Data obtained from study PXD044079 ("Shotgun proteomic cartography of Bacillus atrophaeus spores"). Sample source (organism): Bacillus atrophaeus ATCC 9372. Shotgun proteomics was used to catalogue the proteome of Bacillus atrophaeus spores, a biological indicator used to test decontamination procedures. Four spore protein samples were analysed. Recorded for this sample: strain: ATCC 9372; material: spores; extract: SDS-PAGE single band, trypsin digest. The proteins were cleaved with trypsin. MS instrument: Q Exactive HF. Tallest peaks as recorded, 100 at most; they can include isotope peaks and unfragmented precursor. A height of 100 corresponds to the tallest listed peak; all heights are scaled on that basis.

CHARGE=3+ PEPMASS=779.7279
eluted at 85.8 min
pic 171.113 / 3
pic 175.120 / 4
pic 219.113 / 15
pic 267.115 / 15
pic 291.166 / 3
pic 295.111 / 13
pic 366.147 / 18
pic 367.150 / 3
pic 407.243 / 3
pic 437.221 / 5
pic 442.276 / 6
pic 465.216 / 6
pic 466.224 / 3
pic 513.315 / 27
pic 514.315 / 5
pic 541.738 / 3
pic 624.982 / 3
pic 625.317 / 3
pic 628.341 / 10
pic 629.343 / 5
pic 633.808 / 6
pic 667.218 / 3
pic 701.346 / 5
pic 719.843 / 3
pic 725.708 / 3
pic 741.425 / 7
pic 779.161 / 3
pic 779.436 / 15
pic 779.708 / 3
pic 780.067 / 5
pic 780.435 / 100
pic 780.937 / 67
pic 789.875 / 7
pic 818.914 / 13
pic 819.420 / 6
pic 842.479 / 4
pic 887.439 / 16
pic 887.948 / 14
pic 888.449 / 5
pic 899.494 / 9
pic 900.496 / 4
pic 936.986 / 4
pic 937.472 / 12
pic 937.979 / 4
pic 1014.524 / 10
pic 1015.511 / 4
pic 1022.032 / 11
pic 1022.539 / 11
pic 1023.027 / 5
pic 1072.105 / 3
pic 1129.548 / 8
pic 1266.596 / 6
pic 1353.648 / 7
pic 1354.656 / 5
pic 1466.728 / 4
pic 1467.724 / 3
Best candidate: YMAVVHGIISHDDGTIDAPIGR
Certainty: 99%
Molecular formula: C102H161N29O32S | Calculated mass: 2336.1583 Da | Precursor mass error: +1.5 ppm | Cleavages seen: 17 of 21 | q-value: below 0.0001 | From protein: Pseudouridine synthase (BATR1942_05525, A0ABM5LW04) | Position in protein: 170-191 | Taxon: Bacillus atrophaeus | Residues whose order the peaks leave open: Y1-M2, G7-I8, P19-G21
Peak annotations:
513.315	y5
366.147	b3
887.439	y17^2
267.115	a2
887.948	y17^2 13C
295.111	b2
818.914	y16^2
1022.539	y20^2 13C
1022.032	y20^2
628.341	y6
1014.524	y10
899.494	y9
1129.548	y11
789.875	b15-18^2
1353.648	y13
741.425	y7
819.420	y16^2 13C
442.276	y4
633.808	y12^2
465.216	b4
1266.596	y12
437.221	a4
1354.656	y13 13C
888.449	y17^2 13C2
629.343	y6 13C
514.315	y5 13C
701.346	b6
1466.728	y14
936.986	y18^2
175.120	y1
900.496	y9 13C
842.479	y8
1467.724	y14 13C
407.243	AVVH internal
171.113	AV internal
719.843	b13^2
367.150	b3 13C
466.224	b4 13C